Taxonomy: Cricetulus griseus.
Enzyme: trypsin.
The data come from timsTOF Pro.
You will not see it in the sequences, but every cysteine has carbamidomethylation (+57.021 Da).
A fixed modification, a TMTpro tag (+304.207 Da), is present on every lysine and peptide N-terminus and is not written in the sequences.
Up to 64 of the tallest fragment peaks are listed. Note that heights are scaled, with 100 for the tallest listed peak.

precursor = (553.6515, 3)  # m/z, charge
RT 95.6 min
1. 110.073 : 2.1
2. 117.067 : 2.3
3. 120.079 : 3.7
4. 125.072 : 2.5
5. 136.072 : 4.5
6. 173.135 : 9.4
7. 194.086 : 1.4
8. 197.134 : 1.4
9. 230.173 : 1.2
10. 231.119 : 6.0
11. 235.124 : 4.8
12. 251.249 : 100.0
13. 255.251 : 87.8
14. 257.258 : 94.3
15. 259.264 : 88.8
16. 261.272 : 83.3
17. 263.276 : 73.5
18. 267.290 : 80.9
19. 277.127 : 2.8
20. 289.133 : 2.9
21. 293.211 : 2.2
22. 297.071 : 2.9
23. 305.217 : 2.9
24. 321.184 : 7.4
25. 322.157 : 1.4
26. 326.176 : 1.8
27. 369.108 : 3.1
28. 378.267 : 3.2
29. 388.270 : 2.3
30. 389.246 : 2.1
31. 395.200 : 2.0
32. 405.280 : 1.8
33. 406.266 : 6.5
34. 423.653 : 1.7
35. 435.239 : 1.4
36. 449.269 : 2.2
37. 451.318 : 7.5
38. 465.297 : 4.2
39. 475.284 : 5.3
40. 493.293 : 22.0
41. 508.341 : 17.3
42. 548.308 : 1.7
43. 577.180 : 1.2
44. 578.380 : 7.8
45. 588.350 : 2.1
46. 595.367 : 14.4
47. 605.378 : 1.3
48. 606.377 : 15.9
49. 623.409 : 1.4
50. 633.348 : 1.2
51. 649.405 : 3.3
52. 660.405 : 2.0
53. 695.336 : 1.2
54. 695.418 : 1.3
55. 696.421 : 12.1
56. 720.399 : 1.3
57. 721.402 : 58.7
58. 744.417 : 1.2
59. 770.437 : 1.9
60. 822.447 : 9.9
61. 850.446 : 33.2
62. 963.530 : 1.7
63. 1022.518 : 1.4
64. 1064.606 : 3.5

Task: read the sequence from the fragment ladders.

The 3+ precursor ion, m/z 553.6515, has neutral mass 1657.933 Da.

From a start of water plus a proton (19.018), the y ions read from the C-terminal end:
y1 451.318: +432.300 = K(+304.21)
y2 508.341: +57.023 = G
y3 595.367: +87.026 = S
y4 696.421: +101.054 = T
The gap from the last y ion to the whole peptide (MH+) is 962.52, which corresponds to a gap of unknown composition

Here is the b series, read from the N-terminus and starting from a proton (1.007):
b1 406.266: +405.259 = T with the terminal +304.21
b2 493.293: +87.027 = S
b3 606.377: +113.084 = L/I
b4 721.402: +115.025 = D
b5 850.446: +129.044 = E
b6 963.530: +113.084 = L/I

The spectrum is assigned to TSLDEITSGK, calculated mass 1657.938 Da. Telling L from I takes more than these masses.

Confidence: 0.99
Peak identities: 378.267 (a1) | 406.266 (b1) | 451.318 (y1) | 465.297 (a2) | 475.284 (b2-H2O) | 493.293 (b2) | 508.341 (y2) | 578.380 (a3) | 595.367 (y3) | 606.377 (b3) | 696.421 (y4) | 721.402 (b4) | 822.447 (a5) | 850.446 (b5) | 963.530 (b6)